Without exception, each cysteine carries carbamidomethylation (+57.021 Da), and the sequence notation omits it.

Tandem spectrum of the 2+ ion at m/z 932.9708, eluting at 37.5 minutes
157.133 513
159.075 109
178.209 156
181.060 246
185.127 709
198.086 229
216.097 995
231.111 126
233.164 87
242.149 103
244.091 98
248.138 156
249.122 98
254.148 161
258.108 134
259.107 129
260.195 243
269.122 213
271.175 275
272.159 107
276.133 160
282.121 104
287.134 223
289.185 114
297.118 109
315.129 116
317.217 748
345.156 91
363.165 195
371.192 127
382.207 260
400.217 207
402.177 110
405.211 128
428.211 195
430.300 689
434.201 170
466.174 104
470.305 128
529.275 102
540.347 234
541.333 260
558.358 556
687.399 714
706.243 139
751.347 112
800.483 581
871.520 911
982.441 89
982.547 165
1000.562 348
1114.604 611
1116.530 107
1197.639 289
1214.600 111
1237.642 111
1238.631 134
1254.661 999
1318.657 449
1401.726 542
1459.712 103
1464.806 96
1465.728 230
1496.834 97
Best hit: IASQFGM(+15.99)NEALEQLGIK, probability 99%
Modified residues: oxidation on M7
Backbone bonds with an ion: 13 of 16
Organism: Flavobacterium johnsoniae
Precursor neutral mass: 1863.927 Da
Residues whose order the peaks leave open: I1-A2, G6-M7, I16-K17
Peak labels:
m/z 157.133: a2
m/z 159.075: int(AS)
m/z 185.127: b2
m/z 198.086: int(SQ-H2O)
m/z 216.097: int(SQ)
m/z 242.149: int(QL)
m/z 244.091: int(NE)
m/z 248.138: int(QF-CO)
m/z 254.148: b3-H2O
m/z 258.108: int(EQ)
m/z 260.195: y2
m/z 269.122: int(ASQ-H2O)
m/z 272.159: b3
m/z 276.133: int(QF)
m/z 287.134: int(ASQ)
m/z 297.118: int(NEA-H2O)
m/z 315.129: int(NEA)
m/z 317.217: y3
m/z 345.156: int(SQF-H2O)
m/z 363.165: int(SQF)
m/z 371.192: int(LEQ)
m/z 382.207: b4-H2O
m/z 400.217: b4
m/z 428.211: int(NEAL)
m/z 430.300: y4
m/z 434.201: int(ASQF)
m/z 466.174: int(FGM(+15.99)N)
m/z 529.275: b5-H2O
m/z 541.333: y5-NH3
m/z 558.358: y5
m/z 687.399: y6
m/z 751.347: b7
m/z 800.483: y7
m/z 871.520: y8
m/z 982.547: y9-H2O
m/z 1000.562: y9
m/z 1114.604: y10
m/z 1197.639: y11-CH4SO
m/z 1254.661: y12-CH4SO
m/z 1318.657: y12
m/z 1401.726: y13-CH4SO
m/z 1465.728: y13

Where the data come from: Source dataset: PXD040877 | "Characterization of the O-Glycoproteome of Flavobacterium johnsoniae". The biological source of the sample is Flavobacterium johnsoniae UW101. The sample: strain: UW101; material: soluble fraction; extract: SDS-PAGE gel bands, trypsin digest. Digestion was done with trypsin. Recorded on Orbitrap Fusion Lumos.